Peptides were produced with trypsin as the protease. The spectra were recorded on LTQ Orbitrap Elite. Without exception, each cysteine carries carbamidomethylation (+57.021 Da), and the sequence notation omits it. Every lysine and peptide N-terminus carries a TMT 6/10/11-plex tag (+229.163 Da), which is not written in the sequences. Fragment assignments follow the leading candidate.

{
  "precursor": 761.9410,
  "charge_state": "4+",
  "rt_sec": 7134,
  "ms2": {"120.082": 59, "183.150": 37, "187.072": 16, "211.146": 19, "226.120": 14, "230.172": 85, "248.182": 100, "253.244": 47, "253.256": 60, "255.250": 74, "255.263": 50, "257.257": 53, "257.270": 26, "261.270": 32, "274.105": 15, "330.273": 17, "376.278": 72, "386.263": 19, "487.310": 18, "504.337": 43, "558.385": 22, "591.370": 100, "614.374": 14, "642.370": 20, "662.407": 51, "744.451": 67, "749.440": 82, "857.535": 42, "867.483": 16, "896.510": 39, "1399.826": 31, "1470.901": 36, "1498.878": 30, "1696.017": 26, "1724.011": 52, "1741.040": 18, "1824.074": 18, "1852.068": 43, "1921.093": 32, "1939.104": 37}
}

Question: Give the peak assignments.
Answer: [(120.082, "Imm-F"), (183.150, "int. LP-CO"), (211.146, "int. LP"), (226.120, "int. PQ"), (230.172, "tag ion"), (376.278, "y1"), (487.310, "b5(2+)"), (504.337, "y2"), (558.385, "int. SIK"), (591.370, "y3"), (662.407, "y4"), (749.440, "y5"), (896.510, "y6"), (1399.826, "b9"), (1696.017, "a12"), (1724.011, "b12"), (1824.074, "a13"), (1852.068, "b13"), (1921.093, "b14-H2O"), (1939.104, "b14")]

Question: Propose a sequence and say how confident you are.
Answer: ADSIKLPESVPQQSPLFSASQK - 99%

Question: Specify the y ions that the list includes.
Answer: y1, y2, y3, y4, y5 and y6.